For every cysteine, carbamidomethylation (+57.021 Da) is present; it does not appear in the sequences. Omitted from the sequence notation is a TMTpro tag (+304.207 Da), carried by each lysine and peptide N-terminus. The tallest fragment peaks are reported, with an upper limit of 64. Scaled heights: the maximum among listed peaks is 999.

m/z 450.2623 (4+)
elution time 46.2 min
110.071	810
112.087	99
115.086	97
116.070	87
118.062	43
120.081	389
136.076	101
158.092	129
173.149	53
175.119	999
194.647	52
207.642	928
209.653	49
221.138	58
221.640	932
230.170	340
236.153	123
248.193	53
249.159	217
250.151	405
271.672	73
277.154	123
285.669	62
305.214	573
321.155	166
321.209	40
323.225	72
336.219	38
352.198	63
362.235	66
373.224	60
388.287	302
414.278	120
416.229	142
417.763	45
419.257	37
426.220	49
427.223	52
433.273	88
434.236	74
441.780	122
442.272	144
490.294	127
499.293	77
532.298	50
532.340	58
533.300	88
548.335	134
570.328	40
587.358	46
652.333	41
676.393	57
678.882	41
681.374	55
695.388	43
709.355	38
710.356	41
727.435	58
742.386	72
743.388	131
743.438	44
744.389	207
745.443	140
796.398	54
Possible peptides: {"HGAKDKDD": "firm, 98%"}
Error: -0.1 ppm
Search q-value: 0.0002
Neutral mass: 1797.020 Da
Order not fixed by the main ion series: K6-D8
Interpreted peaks: b1^2 at 221.64; imm H at 110.07; cleaved tag at 305.21; b2^2 at 250.15; b1 at 442.27; a1 at 414.28; b2 at 499.29; b3^2 at 285.67; b5^3 at 373.22; int. GAKD at 676.39; y3 at 681.37; y4 at 796.40; y7^2 at 678.88; b3 at 570.33

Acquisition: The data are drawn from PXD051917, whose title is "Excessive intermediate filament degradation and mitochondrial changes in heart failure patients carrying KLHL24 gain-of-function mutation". The biological source of the sample is Homo sapiens. Proteolysis: trypsin. Acquired on Orbitrap Exploris 480 with HCD.